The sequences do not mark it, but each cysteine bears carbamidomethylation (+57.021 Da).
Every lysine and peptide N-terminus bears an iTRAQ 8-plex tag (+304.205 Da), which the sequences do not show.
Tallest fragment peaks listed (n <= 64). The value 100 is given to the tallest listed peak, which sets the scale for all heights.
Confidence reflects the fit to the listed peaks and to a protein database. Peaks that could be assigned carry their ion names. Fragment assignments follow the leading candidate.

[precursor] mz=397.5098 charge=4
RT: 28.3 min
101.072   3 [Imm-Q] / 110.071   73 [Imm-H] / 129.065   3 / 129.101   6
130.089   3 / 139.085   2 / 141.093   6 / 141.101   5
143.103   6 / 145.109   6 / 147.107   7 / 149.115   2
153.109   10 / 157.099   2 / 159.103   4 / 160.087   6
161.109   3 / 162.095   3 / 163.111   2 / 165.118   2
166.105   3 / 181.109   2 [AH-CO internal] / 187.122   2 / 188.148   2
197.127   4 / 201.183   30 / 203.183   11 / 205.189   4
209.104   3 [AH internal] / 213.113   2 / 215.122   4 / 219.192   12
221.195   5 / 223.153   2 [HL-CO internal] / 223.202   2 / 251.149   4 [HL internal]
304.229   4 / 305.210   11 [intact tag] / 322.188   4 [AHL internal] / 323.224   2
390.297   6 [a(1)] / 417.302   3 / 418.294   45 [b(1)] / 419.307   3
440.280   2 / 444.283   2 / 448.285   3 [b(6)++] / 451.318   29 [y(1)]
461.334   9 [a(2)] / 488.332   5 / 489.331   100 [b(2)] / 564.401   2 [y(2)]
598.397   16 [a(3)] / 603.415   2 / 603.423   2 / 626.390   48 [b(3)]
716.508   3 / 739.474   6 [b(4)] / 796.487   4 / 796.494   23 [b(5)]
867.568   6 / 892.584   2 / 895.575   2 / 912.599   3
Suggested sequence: LAHLGVQIK (0.99)
Elemental formula: C59[13C]14H127N19[15N]2O17 | Error: -1.8 ppm | Cleavages seen: 8 of 8 | Organism: Mus musculus | Observed mass: 1586.010 Da | Order not shown by the fragments: none

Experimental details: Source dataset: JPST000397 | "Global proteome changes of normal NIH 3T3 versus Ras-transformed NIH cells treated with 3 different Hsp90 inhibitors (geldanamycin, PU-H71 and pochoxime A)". Taxonomy: Mus musculus. Recorded for this sample: material: cultured fibroblast cells; time: 24 h treatment; medium: DMEM with 10% fetal bovine serum; mixed in run: normal NIH-3T3 and Ras-transformed NIH-3T3 cells treated with vehicle (DMSO), geldanamycin, PU-H71 or pochoxime A. The digesting enzyme was trypsin. The measurements were made on TripleTOF 5600.